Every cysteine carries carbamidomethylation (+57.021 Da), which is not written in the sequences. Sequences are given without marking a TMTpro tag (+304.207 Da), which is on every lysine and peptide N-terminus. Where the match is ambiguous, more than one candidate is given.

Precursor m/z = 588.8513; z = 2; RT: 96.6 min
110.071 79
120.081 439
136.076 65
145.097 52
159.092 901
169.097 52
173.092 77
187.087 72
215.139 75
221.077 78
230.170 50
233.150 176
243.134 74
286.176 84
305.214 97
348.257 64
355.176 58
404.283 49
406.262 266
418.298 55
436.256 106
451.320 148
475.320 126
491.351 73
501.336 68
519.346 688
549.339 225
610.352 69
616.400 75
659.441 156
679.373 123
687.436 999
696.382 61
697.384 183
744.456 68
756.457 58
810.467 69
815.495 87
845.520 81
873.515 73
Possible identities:
#1 TIPAWATL (99%)
Elemental formula: C50[13C]7H90N10[15N]2O14; Mass error: +0.5 ppm; Matched intensity: 63%; Cleavages seen: 6 of 7; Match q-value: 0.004; Source protein: Heterochromatin protein 1-binding protein 3 (Hp1bp3, Q6P747); Observed mass: 1175.688 Da; Residues the ladder does not order: T7-L8
Fragment assignments: 145.10 internal AT-CO | 159.09 imm(W) | 169.10 internal PA | 173.09 internal AT | 215.14 y2-H2O | 233.15 y2 | 286.18 y3-H2O | 305.21 whole tag | 355.18 internal PAW | 406.26 b1 | 491.35 a2 | 501.34 b2-H2O | 519.35 b2 | 616.40 b3 | 659.44 a4 | 687.44 b4 | 845.52 a5 | 873.52 b5

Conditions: The analysed material came from Rattus norvegicus. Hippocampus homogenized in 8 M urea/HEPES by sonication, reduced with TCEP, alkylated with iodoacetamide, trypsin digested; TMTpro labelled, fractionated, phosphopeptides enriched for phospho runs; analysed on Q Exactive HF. Sample conditions: material: hippocampus; time: aged (70 weeks old at start); tmt mix: ethanol gavage and water gavage rats; fraction: 11. Cleaved with trypsin. Measured on Q Exactive HF.